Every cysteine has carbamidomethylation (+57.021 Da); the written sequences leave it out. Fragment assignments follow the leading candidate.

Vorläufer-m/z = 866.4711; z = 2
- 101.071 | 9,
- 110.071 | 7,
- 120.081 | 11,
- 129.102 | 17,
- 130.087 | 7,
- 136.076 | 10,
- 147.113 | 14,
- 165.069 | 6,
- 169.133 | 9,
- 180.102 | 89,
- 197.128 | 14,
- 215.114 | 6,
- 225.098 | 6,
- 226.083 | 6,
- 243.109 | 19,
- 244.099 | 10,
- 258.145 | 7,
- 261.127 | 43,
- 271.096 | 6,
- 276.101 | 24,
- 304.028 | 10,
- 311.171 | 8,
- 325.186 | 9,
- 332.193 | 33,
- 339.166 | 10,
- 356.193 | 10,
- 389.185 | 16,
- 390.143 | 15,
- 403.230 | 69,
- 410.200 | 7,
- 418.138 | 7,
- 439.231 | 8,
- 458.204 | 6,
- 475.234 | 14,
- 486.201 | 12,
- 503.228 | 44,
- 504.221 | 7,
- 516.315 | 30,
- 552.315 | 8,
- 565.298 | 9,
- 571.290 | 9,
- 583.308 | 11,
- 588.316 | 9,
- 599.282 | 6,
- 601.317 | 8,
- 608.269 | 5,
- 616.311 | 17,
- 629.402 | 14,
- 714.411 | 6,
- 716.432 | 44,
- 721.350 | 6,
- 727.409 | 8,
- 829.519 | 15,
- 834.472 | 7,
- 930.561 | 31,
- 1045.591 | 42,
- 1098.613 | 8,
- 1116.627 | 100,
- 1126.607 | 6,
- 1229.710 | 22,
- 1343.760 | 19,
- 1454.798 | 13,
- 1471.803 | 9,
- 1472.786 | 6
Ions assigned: y1 +K = 147.113; y3 +GQ = 332.193; y4 +A = 403.230; y5 +I = 516.315; y6 +L = 629.402; y7 +S = 716.432; y8 +I = 829.519; y9 +T = 930.561; y10 +D = 1045.591; y11 +A = 1116.627; y12 +I = 1229.710; y13 +N = 1343.760; y14 +Q = 1471.803; b2 +IM[Oxidation] = 261.127; b3 +Q = 389.185; b4 +N = 503.228; b5 +I = 616.311; y1-H2O = 129.102; y1-NH3 = 130.087; y2-NH3 = 258.145; y11-H2O = 1098.613; y14-NH3 = 1454.798; y14-H2O 2+ = 727.409; b2-CH4SO = 197.128; b3-CH4SO = 325.186; b4-CH4SO = 439.231; b4-NH3 = 486.201; b5-CH4SO = 552.315; b5-NH3 = 599.282; a4 = 475.234; a5 = 588.316; p-CH4SO 2+ = 834.472; internal-QN-CO = 215.114; internal-QN = 243.109; internal-M[Oxidation]Q = 276.101; internal-QNI = 356.193; internal-M[Oxidation]QN = 390.143; immonium Q = 101.071
Interpretation: IM[Oxidation]QNIADTISLIAGQK
Probability: 0.99
Theoretical neutral mass: 1730.9237 Da | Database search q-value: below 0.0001 | Protein: Large ribosomal subunit protein uL5 (rplE, A0AAI8QGK5) | Taxon: Helicobacter cinaedi | Measured neutral mass: 1730.928 Da | Residues the ladder does not order: I1-M2, G14-Q15

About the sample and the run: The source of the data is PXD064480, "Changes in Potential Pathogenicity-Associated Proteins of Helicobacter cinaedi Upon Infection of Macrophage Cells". Taxon: Helicobacter cinaedi CCUG 18818 = ATCC BAA-847. Experimental condition: strain: ATCC BAA-847. Peptides were generated by digestion with trypsin. These spectra were measured on Q Exactive HF.